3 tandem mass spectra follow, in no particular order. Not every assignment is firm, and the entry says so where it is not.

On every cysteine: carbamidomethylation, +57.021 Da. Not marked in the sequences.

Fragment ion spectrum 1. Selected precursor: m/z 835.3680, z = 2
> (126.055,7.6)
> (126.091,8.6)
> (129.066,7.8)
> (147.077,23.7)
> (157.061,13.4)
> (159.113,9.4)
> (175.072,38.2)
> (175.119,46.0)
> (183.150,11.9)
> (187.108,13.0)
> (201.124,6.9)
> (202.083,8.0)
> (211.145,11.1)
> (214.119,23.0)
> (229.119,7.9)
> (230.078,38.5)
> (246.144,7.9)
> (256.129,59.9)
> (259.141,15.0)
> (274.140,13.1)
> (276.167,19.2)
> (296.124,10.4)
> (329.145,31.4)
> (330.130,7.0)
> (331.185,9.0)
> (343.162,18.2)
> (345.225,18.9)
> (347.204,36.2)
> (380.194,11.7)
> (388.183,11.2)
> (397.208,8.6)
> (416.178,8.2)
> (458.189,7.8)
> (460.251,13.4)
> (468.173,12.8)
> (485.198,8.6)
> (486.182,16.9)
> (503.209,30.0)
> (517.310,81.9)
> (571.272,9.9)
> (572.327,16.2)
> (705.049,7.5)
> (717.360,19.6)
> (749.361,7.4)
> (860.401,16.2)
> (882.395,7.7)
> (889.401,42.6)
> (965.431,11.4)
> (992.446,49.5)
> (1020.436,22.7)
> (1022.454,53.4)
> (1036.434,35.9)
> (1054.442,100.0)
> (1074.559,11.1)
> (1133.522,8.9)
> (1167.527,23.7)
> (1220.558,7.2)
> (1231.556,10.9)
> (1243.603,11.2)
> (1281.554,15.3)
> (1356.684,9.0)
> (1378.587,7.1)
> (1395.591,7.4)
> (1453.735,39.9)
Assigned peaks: no ion series assigned
Top candidate: unassigned

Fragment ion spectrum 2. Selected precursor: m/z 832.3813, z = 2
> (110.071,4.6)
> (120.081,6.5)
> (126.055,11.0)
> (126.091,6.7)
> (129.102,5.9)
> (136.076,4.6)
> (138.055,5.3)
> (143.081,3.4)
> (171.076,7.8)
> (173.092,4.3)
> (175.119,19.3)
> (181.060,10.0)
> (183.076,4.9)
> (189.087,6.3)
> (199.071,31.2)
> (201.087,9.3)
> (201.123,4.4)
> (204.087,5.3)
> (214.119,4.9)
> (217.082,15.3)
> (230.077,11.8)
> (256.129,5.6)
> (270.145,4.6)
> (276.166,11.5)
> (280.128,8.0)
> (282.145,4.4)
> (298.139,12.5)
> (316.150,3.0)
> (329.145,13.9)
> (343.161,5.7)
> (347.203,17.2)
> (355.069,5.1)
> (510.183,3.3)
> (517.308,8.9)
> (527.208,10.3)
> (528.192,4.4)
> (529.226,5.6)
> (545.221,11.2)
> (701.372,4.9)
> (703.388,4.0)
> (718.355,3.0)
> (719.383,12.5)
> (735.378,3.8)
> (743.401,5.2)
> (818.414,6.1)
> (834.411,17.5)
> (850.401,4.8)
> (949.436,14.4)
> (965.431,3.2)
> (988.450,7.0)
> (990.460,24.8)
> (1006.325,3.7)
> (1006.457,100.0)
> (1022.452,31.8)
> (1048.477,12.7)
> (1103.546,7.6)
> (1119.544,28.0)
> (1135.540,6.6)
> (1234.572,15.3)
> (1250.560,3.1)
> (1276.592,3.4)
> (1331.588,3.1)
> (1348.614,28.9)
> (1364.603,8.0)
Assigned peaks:
175.119	y1+ +R
276.166	y2+ +T
347.203	y3+ +A
1048.477	y8+
256.129	b3-H2O+
Top candidate: SSVNDIGDDWK(succ)ATR
Chance of being right: 0.40
Runners-up: none

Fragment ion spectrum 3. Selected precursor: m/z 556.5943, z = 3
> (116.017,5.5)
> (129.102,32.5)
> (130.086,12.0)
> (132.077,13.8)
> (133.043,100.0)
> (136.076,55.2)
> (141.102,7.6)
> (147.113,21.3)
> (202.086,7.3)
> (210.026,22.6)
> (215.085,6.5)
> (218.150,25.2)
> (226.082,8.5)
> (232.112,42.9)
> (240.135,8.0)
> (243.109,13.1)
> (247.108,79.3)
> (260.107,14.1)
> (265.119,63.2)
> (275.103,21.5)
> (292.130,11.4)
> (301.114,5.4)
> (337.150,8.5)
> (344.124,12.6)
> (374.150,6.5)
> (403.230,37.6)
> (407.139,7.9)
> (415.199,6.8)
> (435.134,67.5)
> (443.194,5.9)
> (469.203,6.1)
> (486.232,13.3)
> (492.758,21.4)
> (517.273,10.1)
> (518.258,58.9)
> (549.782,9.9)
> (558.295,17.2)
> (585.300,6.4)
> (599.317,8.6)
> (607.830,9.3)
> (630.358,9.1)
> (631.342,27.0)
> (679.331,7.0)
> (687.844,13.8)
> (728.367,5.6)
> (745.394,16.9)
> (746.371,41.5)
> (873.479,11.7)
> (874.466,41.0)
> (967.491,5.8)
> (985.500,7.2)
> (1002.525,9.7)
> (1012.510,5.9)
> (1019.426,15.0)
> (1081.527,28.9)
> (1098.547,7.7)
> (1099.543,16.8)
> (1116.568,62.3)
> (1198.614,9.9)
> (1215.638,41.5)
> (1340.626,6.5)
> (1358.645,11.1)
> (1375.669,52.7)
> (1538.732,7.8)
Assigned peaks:
147.113	y1+ +K
218.150	y2+ +A
403.230	y4+ +GQ
518.258	y5+ +N(deam)
631.342	y6+ +L
746.371	y7+ +D
874.466	y8+ +K
1002.525	y9+ +Q
1116.568	y10+ +N
1215.638	y11+ +V
1375.669	y12+ +C
1538.732	y13+ +Y
129.102	y1-H2O+
130.086	y1-NH3+
985.500	y9-NH3+
492.758	y9-H2O++
1099.543	y10-NH3+
549.782	y10-H2O++
1198.614	y11-NH3+
599.317	y11-H2O++
1358.645	y12-NH3+
679.331	y12-H2O++
275.103	b2-H2O+
435.134	b3-H2O+
1019.426	b8-H2O+
265.119	a2+
232.112	internal CV-CO
243.109	internal NQ
260.107	internal CV
301.114	internal N(deam)GQ
374.150	internal CVN
486.232	internal NQKD
133.043	imm. C(cam)
136.076	imm. Y
Top candidate: EYCVNQKDLN(deam)GQAK
Chance of being right: 0.99
Runners-up: none
Mods: deamidation on N10 | Molecular formula: C69H110N20O26S | Mass error: -0.6 ppm | Order not shown by the fragments: G11-Q12

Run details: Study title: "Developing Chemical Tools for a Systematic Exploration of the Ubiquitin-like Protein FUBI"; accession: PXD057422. Sample from Homo sapiens. Recorded for this sample: strain: HEK293T; material: cell lysate pulldown; extract: neutravidin affinity pulldown. The digest was prepared with trypsin. The mass spectrometer used for acquisition was Orbitrap Exploris 480. The peak lists were processed by MaxQuant, which moves fragments of known charge to their 1+ m/z.